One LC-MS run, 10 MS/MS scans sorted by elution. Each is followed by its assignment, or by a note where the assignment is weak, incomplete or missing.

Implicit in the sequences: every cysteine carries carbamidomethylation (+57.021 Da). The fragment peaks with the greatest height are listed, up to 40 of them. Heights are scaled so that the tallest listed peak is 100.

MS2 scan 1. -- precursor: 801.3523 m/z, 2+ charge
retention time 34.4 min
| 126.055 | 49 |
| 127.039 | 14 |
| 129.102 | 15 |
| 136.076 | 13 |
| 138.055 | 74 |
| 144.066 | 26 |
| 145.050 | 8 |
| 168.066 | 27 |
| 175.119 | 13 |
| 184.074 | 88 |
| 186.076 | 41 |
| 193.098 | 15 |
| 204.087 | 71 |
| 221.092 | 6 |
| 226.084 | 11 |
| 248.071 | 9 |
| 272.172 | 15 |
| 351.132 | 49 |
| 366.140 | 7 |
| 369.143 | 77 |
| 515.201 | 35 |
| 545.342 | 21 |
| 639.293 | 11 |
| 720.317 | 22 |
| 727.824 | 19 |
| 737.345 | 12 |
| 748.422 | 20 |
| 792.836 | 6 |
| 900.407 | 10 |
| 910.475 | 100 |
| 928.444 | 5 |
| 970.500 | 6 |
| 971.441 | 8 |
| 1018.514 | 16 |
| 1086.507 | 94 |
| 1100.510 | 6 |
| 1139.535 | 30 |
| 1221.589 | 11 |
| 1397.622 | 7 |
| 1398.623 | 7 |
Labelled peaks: none
Best candidate: no peptide assigned

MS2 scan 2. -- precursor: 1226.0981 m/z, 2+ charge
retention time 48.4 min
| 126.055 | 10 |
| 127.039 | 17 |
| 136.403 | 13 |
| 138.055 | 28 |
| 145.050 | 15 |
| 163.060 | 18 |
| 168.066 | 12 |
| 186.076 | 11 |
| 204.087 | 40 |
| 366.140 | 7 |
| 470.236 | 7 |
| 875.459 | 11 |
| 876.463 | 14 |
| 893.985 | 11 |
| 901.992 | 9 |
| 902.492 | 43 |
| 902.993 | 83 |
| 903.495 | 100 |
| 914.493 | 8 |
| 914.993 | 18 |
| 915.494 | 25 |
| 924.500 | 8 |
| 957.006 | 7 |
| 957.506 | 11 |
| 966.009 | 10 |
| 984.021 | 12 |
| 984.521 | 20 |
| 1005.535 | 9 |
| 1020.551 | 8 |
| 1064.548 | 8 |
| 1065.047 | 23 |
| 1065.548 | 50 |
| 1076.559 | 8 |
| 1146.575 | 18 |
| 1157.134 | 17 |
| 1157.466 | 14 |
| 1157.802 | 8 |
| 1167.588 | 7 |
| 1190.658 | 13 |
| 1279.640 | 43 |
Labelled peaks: none
Best candidate: unassigned

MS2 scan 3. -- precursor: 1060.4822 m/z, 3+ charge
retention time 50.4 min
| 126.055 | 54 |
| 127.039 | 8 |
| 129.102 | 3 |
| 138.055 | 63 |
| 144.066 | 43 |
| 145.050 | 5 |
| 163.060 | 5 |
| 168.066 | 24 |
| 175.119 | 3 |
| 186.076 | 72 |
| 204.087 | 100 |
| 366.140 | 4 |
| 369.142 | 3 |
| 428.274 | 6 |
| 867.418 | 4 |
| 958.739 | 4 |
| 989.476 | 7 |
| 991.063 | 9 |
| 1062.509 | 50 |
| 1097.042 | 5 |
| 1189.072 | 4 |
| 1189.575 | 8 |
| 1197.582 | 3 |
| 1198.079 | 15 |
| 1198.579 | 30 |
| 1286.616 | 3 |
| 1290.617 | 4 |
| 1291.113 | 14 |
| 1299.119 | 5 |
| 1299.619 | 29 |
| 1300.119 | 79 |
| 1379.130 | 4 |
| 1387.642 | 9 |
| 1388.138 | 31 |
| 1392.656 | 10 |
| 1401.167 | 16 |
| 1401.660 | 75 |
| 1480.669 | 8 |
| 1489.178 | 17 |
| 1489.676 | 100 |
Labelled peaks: none
Best candidate: none found

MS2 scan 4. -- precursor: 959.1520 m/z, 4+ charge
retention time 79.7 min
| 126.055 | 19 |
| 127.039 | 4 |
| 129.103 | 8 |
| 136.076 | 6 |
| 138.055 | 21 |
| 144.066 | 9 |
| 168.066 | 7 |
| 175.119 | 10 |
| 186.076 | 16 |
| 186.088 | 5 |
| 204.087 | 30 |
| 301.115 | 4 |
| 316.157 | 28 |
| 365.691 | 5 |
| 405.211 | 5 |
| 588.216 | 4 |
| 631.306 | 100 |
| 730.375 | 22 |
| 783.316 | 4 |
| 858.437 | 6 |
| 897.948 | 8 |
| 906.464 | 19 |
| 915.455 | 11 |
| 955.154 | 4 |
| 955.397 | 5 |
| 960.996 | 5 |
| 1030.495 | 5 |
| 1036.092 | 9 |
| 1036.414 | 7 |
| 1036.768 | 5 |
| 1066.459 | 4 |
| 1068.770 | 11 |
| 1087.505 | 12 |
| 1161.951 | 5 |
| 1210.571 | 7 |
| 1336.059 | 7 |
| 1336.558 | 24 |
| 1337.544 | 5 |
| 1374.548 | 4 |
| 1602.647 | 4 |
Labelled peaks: none
Best candidate: unknown

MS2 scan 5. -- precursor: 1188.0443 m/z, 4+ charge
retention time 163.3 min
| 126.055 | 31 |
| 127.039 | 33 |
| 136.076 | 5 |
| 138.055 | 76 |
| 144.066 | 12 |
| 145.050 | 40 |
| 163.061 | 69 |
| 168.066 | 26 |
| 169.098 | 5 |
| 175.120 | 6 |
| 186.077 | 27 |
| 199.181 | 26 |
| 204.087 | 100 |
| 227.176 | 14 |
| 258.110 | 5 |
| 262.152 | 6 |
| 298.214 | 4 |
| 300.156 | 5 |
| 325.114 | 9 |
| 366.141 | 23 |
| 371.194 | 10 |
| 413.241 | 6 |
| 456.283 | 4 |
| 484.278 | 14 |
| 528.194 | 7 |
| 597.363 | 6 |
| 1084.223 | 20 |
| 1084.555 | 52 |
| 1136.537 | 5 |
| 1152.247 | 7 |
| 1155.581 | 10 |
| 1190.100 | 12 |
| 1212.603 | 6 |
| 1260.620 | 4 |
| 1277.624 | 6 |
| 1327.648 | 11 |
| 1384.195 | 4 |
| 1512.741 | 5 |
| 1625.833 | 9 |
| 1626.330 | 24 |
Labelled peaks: none
Best candidate: unassigned

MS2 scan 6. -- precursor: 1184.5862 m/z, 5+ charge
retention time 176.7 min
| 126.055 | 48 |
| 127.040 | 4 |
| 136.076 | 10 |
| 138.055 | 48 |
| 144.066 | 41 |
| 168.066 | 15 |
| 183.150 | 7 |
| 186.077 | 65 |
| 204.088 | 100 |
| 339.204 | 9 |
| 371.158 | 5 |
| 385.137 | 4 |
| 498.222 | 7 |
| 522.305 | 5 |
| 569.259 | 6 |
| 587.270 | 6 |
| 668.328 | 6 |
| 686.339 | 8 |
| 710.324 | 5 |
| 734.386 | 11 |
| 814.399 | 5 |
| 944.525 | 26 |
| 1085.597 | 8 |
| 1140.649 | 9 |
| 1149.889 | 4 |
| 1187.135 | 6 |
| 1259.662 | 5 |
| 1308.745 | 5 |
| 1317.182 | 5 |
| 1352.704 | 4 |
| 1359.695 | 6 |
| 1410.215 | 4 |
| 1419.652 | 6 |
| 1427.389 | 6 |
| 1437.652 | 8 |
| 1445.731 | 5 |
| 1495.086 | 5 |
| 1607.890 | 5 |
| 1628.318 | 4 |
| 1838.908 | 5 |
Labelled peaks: none
Best candidate: unknown

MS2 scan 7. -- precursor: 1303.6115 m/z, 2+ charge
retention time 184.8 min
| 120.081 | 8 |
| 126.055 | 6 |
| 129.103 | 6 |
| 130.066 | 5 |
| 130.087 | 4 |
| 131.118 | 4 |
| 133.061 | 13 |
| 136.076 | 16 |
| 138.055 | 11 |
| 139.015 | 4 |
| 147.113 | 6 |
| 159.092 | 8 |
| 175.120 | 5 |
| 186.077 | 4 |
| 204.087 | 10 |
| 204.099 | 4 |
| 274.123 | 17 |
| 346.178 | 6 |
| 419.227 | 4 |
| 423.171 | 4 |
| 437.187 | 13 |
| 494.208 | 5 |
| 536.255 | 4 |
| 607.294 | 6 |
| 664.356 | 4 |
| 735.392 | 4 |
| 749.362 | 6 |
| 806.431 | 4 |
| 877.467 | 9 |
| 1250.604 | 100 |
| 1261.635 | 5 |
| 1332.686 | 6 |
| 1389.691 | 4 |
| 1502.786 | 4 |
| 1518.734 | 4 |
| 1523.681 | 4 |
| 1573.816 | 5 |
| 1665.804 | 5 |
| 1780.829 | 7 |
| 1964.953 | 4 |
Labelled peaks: none
Best candidate: unidentified
Several fragments fit a peptide of similar m/z: LCYVALDFEQEMQTAAASTSLEK/2 at m/z 1303.12, with 147.113 [y1], 274.123 [b2], 437.187 [b3], 536.255 [b4], 607.294 [b5], 664.356 [y6], 735.392 [y7], 806.431 [y8], 877.467 [y9]

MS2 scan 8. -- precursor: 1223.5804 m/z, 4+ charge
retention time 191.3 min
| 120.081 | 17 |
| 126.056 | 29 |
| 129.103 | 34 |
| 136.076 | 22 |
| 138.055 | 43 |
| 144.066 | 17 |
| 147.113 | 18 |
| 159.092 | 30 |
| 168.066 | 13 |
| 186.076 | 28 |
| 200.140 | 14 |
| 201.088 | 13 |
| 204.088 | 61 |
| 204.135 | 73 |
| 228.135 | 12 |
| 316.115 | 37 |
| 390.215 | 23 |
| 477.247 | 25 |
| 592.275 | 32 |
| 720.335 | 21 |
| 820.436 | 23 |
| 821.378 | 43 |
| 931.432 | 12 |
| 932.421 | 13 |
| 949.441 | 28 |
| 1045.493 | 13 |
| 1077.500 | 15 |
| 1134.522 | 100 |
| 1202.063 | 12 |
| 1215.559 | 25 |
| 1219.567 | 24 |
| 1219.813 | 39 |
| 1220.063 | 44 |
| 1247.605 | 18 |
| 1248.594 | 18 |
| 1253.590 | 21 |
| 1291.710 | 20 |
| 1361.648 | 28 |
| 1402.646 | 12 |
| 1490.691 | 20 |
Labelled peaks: none
Best candidate: unidentified

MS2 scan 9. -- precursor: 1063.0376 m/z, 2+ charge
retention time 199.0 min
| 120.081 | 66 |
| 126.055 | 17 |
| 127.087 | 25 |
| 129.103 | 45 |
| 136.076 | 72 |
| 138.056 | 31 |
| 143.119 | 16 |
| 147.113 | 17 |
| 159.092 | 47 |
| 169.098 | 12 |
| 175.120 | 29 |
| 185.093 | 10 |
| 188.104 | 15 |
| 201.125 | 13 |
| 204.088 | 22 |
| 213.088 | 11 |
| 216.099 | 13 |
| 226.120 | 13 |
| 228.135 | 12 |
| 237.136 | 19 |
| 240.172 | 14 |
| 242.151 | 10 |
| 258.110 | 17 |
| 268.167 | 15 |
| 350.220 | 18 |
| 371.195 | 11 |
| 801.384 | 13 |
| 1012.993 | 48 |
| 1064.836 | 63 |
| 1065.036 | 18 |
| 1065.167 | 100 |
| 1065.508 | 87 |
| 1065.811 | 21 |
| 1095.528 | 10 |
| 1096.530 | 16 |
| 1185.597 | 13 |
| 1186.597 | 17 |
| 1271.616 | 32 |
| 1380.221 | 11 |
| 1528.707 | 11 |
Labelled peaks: none
Best candidate: unknown

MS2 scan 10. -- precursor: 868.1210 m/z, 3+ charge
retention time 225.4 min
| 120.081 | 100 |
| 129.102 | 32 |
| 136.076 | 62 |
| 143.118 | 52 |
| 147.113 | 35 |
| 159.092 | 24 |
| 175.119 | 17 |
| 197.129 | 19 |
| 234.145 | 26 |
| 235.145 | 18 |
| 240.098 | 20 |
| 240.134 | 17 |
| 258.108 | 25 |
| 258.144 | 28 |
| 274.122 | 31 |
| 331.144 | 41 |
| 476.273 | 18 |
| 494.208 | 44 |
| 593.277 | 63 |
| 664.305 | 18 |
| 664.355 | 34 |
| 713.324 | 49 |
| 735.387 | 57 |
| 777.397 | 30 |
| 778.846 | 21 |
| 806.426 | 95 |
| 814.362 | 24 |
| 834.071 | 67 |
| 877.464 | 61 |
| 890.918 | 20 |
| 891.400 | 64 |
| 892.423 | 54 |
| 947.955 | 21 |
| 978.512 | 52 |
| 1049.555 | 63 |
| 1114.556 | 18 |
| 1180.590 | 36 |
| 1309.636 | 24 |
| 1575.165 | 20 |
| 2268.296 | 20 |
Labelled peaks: none
Best candidate: no reliable match
Several fragments fit a peptide of similar m/z: LCYVALDFEQEMQTAAASTSLEK/3 at m/z 869.08, with 147.113 [y1], 274.122 [b2], 476.273 [y4], 664.355 [y6], 735.387 [y7], 806.426 [y8], 877.464 [y9], 978.512 [y10]

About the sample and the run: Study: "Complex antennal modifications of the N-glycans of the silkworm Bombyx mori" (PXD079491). Source organism: Bombyx mori. Sample details: extract: HILIC glycopeptide enrichment, trypsin in-solution digest. The proteins were cleaved with trypsin. Fragmentation by HCD; spectra measured on Q Exactive HF.